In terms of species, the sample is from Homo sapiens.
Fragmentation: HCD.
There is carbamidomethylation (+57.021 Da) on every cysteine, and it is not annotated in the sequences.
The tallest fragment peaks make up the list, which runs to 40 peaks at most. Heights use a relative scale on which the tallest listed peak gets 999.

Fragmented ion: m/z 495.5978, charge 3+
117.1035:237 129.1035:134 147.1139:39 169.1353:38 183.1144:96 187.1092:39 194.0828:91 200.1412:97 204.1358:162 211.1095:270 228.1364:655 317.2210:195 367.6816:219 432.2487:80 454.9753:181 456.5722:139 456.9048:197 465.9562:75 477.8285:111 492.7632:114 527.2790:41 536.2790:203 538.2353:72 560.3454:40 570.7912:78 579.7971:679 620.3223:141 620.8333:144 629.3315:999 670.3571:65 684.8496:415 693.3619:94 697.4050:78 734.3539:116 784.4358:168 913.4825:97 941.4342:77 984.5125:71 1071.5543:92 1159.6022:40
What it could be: {"VQVSSAESHKDLGK": "99%"}
Elemental formula: C62H105N19O23
Theoretical neutral mass: 1483.7631 Da
Mass error: +5.7 ppm
Intensity explained: 72%
Bonds covered: 13 of 13
Protein match: Platelet endothelial cell adhesion molecule (PECAM1, P16284)
Location: 693-706
Taxon: Homo sapiens
Order not shown by the fragments: none
Annotation:
129.10,y1-H2O
147.11,y1
187.11,y2-NH3
200.14,a2
204.14,y2
211.11,b2-NH3
228.14,b2
317.22,y3
432.25,y4
492.76,y9++
527.28,b10++
536.28,y10++
560.35,y5
570.79,y11-H2O++
579.80,y11++
620.32,y12-H2O++
629.33,y12++
684.85,y13-NH3++
693.36,y13++
697.41,y6
784.44,y7
913.48,y8
984.51,y9
1071.55,y10